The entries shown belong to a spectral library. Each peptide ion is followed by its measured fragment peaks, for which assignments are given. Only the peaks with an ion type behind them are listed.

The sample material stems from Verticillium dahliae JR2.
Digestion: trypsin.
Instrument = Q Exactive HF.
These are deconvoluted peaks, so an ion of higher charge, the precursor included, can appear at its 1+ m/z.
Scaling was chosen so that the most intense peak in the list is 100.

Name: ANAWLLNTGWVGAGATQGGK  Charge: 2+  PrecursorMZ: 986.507
m_z 746.379 | h 100 | label y9
m_z 257.124 | h 62 | label b3
m_z 1303.636 | h 54 | label y14
m_z 1088.547 | h 52 | label y12
m_z 1416.722 | h 51 | label y15
m_z 845.447 | h 40 | label y10
m_z 618.321 | h 37 | label y7
m_z 1189.596 | h 33 | label y13
m_z 556.286 | h 29 | label b5
m_z 186.087 | h 26 | label b2
m_z 490.261 | h 25 | label y5
m_z 415.208 | h 22 | label a4
m_z 159.092 | h 22 | label Imm-W
m_z 443.204 | h 21 | label b4
m_z 1529.807 | h 20 | label y16
m_z 539.258 | h 18 | label b5-NH3
m_z 261.155 | h 18 | label y3
m_z 689.357 | h 17 | label y8
m_z 528.293 | h 15 | label a5
m_z 371.207 | h 15 | label int. AWL
m_z 1031.531 | h 13 | label y11
m_z 389.213 | h 13 | label y4
m_z 426.177 | h 12 | label b4-NH3
m_z 669.373 | h 11 | label b6
m_z 300.170 | h 10 | label int. WL
m_z 1399.693 | h 10 | label y15-NH3
m_z 372.164 | h 10 | label int. NAW
m_z 1286.613 | h 9 | label y14-NH3
m_z 561.301 | h 8 | label y6
m_z 652.350 | h 8 | label b6-NH3
m_z 272.175 | h 6 | label int. WL-CO
m_z 766.395 | h 6 | label b7-NH3
m_z 867.428 | h 4 | label b8-NH3
m_z 924.455 | h 4 | label b9-NH3
m_z 169.060 | h 4 | label b2-NH3
m_z 671.351 | h 3 | label y8-H2O
m_z 425.190 | h 2 | label b4-H2O
m_z 1512.780 | h 2 | label y16-NH3
m_z 204.133 | h 2 | label y2
Probability correct: 99%

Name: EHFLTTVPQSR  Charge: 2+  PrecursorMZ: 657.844
m_z 267.109 | h 100 | label b2
m_z 1048.579 | h 96 | label y9
m_z 249.098 | h 75 | label b2-H2O
m_z 901.510 | h 72 | label y8
m_z 414.177 | h 69 | label b3
m_z 788.426 | h 69 | label y7
m_z 487.262 | h 49 | label y4
m_z 396.166 | h 38 | label b3-H2O
m_z 687.377 | h 35 | label y6
m_z 110.072 | h 15 | label Imm-H
m_z 470.235 | h 14 | label y4-NH3
m_z 586.331 | h 13 | label y5
m_z 239.113 | h 8 | label a2
m_z 527.263 | h 8 | label b4
m_z 1185.639 | h 8 | label y10
m_z 175.119 | h 7 | label y1
m_z 509.250 | h 7 | label b4-H2O
m_z 285.134 | h 5 | label int. HF
m_z 173.128 | h 5 | label int. TV-CO
m_z 226.120 | h 5 | label int. PQ
m_z 610.298 | h 4 | label b5-H2O
m_z 1030.568 | h 4 | label y9-H2O
m_z 257.140 | h 3 | label int. HF-CO
m_z 201.124 | h 3 | label int. TV
m_z 883.500 | h 3 | label y8-H2O
m_z 499.268 | h 3 | label a4
m_z 649.333 | h 3 | label prec-NH3++
Probability correct: 99%

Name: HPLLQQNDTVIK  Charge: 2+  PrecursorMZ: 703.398
m_z 235.119 | h 100 | label b2
m_z 1268.724 | h 82 | label y11
m_z 185.165 | h 77 | label int. VI-CO
m_z 110.072 | h 60 | label Imm-H
m_z 260.197 | h 51 | label y2
m_z 147.113 | h 51 | label y1
m_z 330.193 | h 42 | label b3-H2O
m_z 1171.669 | h 39 | label y10
m_z 1128.575 | h 37 | label b10-H2O
m_z 1058.586 | h 35 | label y9
m_z 213.160 | h 31 | label int. VI
m_z 129.102 | h 30 | label y1-H2O
m_z 130.087 | h 29 | label y1-NH3
m_z 1146.594 | h 27 | label b10
m_z 928.470 | h 24 | label y8-NH3
m_z 211.145 | h 24 | label int. PL
m_z 183.149 | h 22 | label int. PL-CO
m_z 460.312 | h 21 | label y4
m_z 1029.512 | h 18 | label b9-H2O
m_z 1241.651 | h 14 | label b11-H2O
m_z 1047.516 | h 14 | label b9
m_z 515.261 | h 12 | label b9-H2O++
m_z 945.507 | h 11 | label y8
m_z 946.481 | h 11 | label b8
m_z 524.270 | h 10 | label b9++
m_z 817.446 | h 10 | label y7
m_z 242.186 | h 9 | label y2-H2O
m_z 461.291 | h 8 | label b4
m_z 324.227 | h 8 | label int. PLL
m_z 359.266 | h 8 | label y3
m_z 515.755 | h 7 | label b9-NH3++
m_z 1030.502 | h 7 | label b9-NH3
m_z 348.203 | h 7 | label b3
m_z 928.459 | h 7 | label b8-H2O
m_z 1259.665 | h 6 | label b11
m_z 689.383 | h 5 | label y6
Probability correct: 90%

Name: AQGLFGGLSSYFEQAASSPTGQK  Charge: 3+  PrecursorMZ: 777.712
m_z 775.394 | h 100 | label y8
m_z 704.357 | h 73 | label y7
m_z 530.295 | h 67 | label y5
m_z 846.430 | h 63 | label y9
m_z 228.134 | h 45 | label int. GGL
m_z 617.326 | h 40 | label y6
m_z 257.125 | h 28 | label b3
m_z 277.118 | h 22 | label int. FE
m_z 974.485 | h 22 | label y10
m_z 200.103 | h 21 | label b2
m_z 957.465 | h 20 | label y10-NH3
m_z 803.445 | h 18 | label a9
m_z 240.099 | h 17 | label b3-NH3
m_z 956.477 | h 16 | label y10-H2O
m_z 1063.507 | h 14 | label b11-H2O
m_z 342.214 | h 14 | label a4
m_z 1103.532 | h 12 | label y11
m_z 1081.530 | h 12 | label b11
m_z 332.193 | h 11 | label y3
m_z 384.188 | h 9 | label int. PTGQ
m_z 744.397 | h 8 | label b8
m_z 370.208 | h 8 | label b4
m_z 900.451 | h 8 | label b10-H2O
m_z 183.076 | h 8 | label b2-NH3
m_z 258.107 | h 7 | label int. EQ
m_z 757.376 | h 7 | label y8-H2O
m_z 405.176 | h 6 | label int. FEQ
m_z 517.272 | h 5 | label b5
m_z 512.285 | h 3 | label y5-H2O
m_z 249.123 | h 3 | label int. FE-CO
m_z 631.325 | h 3 | label b7
m_z 831.426 | h 3 | label b9
m_z 513.266 | h 3 | label y5-NH3
m_z 901.437 | h 3 | label b10-NH3
Probability correct: 99%

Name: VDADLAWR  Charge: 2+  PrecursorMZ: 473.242
m_z 72.081 | h 100 | label Imm-V
m_z 731.382 | h 56 | label y6
m_z 86.097 | h 46 | label Imm-L/I
m_z 545.318 | h 45 | label y4
m_z 215.103 | h 43 | label b2
m_z 846.409 | h 42 | label y7
m_z 187.108 | h 32 | label a2
m_z 175.119 | h 28 | label y1
m_z 432.235 | h 23 | label y3
m_z 660.342 | h 16 | label y5
m_z 344.170 | h 8 | label y2-NH3
m_z 159.077 | h 7 | label int. DA-CO
m_z 401.166 | h 4 | label b4
m_z 361.197 | h 4 | label y2
m_z 185.129 | h 4 | label int. LA
m_z 302.099 | h 4 | label int. DAD
m_z 187.070 | h 4 | label int. DA
m_z 157.133 | h 3 | label int. LA-CO
m_z 159.091 | h 3 | label Imm-W
m_z 300.154 | h 2 | label int. ADL
Probability correct: 99%